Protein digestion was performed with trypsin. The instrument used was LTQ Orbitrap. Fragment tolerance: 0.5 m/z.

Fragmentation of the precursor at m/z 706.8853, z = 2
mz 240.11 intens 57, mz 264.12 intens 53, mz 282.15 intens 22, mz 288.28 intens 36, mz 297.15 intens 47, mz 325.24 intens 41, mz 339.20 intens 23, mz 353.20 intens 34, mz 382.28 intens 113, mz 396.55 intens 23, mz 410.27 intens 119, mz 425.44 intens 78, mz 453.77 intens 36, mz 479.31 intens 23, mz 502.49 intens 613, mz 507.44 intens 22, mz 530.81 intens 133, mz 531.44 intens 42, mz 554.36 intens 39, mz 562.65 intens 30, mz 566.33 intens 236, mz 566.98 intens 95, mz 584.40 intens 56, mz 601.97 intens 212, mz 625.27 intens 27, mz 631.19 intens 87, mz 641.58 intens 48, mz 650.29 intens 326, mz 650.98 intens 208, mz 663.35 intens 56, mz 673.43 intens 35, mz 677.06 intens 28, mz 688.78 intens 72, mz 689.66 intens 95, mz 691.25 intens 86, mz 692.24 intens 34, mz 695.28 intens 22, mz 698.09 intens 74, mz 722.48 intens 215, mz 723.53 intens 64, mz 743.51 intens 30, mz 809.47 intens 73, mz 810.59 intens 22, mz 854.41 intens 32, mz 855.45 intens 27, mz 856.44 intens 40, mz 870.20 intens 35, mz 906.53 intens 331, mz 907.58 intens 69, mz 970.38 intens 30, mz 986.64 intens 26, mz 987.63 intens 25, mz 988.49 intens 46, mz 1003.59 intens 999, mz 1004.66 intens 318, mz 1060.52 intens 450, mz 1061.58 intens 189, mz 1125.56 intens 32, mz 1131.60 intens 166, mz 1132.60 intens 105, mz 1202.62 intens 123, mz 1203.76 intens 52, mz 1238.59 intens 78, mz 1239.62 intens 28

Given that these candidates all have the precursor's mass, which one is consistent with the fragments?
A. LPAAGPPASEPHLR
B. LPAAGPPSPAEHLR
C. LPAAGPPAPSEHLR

The answer is B.

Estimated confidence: 99%
Annotation: b3-H2O = 264.12 | b3 = 282.15 | y2 = 288.28 | a4 = 325.24 | b4 = 353.20 | a5 = 382.28 | b5 = 410.27 | y3 = 425.44 | y8++ = 453.77 | a6 = 479.31 | y9++ = 502.49 | b6 = 507.44 | y10++ = 530.81 | y4 = 554.36 | y11++ = 566.33 | y12++ = 601.97 | y5 = 625.27 | y13++ = 650.29 | b8-H2O = 673.43 | precursor-H2O++ = 698.09 | y6 = 722.48 | y6 iso1 = 723.53 | y7 = 809.47 | y7 iso1 = 810.59 | y8 = 906.53 | y8 iso1 = 907.58 | b11 = 988.49 | y9 = 1003.59 | y9 iso1 = 1004.66 | y10 = 1060.52 | y10 iso1 = 1061.58 | b12 = 1125.56 | y11 = 1131.60 | y11 iso1 = 1132.60 | y12 = 1202.62 | y12 iso1 = 1203.76 | b13 = 1238.59 | b13 iso1 = 1239.62